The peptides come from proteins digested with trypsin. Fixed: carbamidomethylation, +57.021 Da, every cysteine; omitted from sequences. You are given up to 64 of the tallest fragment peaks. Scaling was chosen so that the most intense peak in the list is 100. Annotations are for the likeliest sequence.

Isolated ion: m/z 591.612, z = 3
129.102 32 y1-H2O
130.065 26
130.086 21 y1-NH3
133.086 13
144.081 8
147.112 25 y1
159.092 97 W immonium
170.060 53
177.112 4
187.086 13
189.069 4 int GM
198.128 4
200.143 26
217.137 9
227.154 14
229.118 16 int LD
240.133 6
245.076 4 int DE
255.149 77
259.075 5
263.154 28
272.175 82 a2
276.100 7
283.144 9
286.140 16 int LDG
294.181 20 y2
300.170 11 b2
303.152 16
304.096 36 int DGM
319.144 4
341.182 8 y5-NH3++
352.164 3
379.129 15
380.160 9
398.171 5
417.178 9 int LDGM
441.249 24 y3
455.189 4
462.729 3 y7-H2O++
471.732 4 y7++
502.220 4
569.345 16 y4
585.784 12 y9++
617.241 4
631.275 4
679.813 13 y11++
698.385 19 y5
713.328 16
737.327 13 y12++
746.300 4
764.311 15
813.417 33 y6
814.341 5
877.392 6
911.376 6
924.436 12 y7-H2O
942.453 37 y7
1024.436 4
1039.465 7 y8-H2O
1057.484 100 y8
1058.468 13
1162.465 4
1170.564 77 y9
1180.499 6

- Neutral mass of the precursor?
  In daltons, 1771.814, from (m/z − 1.00728) × 3.

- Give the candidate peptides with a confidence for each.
  WLDGMLDEDEKFFK, secure, 99%

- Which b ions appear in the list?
  b2.

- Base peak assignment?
  The identity of the m/z 1057.484 peak is y8: the last 8 residues (DEDEKFFK), charge 1+.

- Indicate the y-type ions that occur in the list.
  y1, y2, y3, y4, y5, y6, y7, y8, y9, y11 and y12.

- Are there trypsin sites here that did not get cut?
  1, on the C-terminal side of K11.